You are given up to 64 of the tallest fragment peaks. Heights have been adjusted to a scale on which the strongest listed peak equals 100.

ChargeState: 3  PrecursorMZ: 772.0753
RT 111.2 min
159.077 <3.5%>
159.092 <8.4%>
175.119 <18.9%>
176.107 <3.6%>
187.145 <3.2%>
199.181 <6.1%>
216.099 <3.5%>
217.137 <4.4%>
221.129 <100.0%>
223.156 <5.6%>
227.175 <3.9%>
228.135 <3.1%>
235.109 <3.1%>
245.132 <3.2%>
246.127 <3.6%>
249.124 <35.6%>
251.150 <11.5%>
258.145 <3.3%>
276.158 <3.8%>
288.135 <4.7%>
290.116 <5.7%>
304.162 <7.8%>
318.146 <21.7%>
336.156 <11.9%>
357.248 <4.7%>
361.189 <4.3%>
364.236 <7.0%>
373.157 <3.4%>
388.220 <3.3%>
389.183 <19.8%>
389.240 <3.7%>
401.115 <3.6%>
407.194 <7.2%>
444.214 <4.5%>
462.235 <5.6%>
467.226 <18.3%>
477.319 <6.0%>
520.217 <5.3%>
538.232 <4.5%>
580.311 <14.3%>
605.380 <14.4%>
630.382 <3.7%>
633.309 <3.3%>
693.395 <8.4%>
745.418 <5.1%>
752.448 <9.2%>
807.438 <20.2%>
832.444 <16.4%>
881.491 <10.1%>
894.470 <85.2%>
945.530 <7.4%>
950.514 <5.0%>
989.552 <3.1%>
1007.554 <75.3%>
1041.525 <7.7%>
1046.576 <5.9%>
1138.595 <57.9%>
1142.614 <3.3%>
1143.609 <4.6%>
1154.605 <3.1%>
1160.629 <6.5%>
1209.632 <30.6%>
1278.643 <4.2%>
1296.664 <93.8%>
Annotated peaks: a_2 = 223.16; b_2 = 251.15; y_2-H2O = 258.15; y_2 = 276.16; b_3 = 364.24; y_3 = 389.24; b_4 = 477.32; b_5 = 605.38; y_5 = 630.38; y_6 = 745.42; b_6 = 752.45; y_7 = 832.44; b_7 = 881.49; y_8 = 945.53; b_8 = 1041.53; y_9 = 1046.58; y_10-H2O = 1142.61; y_10-NH3 = 1143.61; b_9 = 1154.61; y_10 = 1160.63
Potential peptides:
1. HLILQFEC(cam)LNTLSDQLLEK [0.99]
Modified residues: carbamidomethylation on C8 | Elemental formula: C103H168N26O32S | Calculated monoisotopic mass: 2313.2039 Da | Precursor error: +0.1 ppm | Explained intensity: 16% | Bond coverage: 15 of 18 | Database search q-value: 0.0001 | Protein: Coatomer subunit gamma (copg1, Q9NKX3) | Residues: 649-667 | Protein's organism: Bombyx mori | Stretches of unproven order: H1-L2, Q15-L16, E18-K19
Another precursor seems to contribute: TFSAMLSNLLYER, charge 2, m/z 772.89; its peaks: y_1 = 175.12; b_2 = 249.12; y_2 = 304.16; b_3 = 336.16; b_4 = 407.19; y_3 = 467.23; b_5 = 538.23; y_4 = 580.31; y_5 = 693.40; y_6 = 807.44; y_7 = 894.47; y_8 = 1007.55; y_9 = 1138.60; y_10 = 1209.63; y_11 = 1296.66

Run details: The sample derives from Bombyx mori. Proteolysis was carried out with trypsin. The measurements used Orbitrap Exploris 480 as the mass spectrometer and HCD for fragmentation.